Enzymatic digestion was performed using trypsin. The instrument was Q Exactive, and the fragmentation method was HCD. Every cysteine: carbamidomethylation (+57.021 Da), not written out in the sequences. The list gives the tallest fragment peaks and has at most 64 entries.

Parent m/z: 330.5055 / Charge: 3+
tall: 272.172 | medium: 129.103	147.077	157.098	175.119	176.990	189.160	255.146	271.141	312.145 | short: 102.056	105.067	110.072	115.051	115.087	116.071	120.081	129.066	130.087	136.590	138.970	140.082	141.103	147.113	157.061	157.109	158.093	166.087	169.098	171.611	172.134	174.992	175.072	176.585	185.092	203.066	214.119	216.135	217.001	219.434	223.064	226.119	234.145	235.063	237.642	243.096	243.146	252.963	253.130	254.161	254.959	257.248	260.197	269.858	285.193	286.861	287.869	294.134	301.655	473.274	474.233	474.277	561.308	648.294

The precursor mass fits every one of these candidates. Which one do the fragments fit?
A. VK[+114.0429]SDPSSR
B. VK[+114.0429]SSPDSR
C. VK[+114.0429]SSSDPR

VK[+114.0429]SSSDPR, labeled C. b and y ions matched in the spectrum: 3 for A, 4 for B and 6 for C.

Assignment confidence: 90%
Fragment annotation:
m/z 136.590: y2²⁺
m/z 147.077: SS-CO internal
m/z 157.061: SS-H2O internal
m/z 157.109: y1-H2O
m/z 158.093: y1-NH3
m/z 171.611: b2²⁺
m/z 175.072: SS internal
m/z 175.119: y1
m/z 203.066: SD internal
m/z 254.161: y2-H2O
m/z 255.146: y2-NH3
m/z 272.172: y2
m/z 474.233: y4
m/z 648.294: y6